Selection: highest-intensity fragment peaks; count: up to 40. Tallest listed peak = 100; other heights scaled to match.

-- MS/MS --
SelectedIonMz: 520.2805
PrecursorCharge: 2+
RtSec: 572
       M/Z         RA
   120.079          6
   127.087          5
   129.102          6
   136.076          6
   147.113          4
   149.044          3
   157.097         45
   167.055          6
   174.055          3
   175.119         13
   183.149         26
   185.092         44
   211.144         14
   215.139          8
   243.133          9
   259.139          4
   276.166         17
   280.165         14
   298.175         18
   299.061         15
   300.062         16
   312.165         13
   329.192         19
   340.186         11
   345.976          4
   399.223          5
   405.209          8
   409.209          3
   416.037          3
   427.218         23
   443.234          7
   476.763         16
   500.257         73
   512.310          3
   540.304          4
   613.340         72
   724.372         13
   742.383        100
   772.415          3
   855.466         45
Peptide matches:
- SPIELGNPGR, probability 99%
PTMs: none
Elemental formula: C44H74N14O15
Calculated monoisotopic mass: 1038.5458 Da
Error: +0.6 ppm
Matched intensity: 84%
Source protein: 2-oxoglutarate dehydrogenase, mitochondrial (ogdh, Q54JE4)
Residues the ladder does not order: P8-G9
Labelled peaks:
157.097	a2
175.119	y1
183.149	internal-PI-CO
185.092	b2
211.144	internal-PI
215.139	internal-IE-CO
243.133	internal-IE
280.165	b3-H2O
298.175	b3
312.165	y3-NH3
329.192	y3
340.186	internal-PIE
399.223	a4
409.209	b4-H2O
427.218	b4
443.234	y4
476.763	y9^2
500.257	y5
512.310	a5
540.304	b5
613.340	y6
724.372	y7-H2O
742.383	y7
855.466	y8

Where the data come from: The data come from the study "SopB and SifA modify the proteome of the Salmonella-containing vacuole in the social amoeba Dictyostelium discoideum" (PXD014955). The study covers Dictyostelium discoideum and Salmonella enterica subsp. enterica serovar Typhimurium str. 14028S. The sample: fraction: gel slice 4. Enzyme: trypsin. The spectra come from Q Exactive, and fragmentation was by HCD.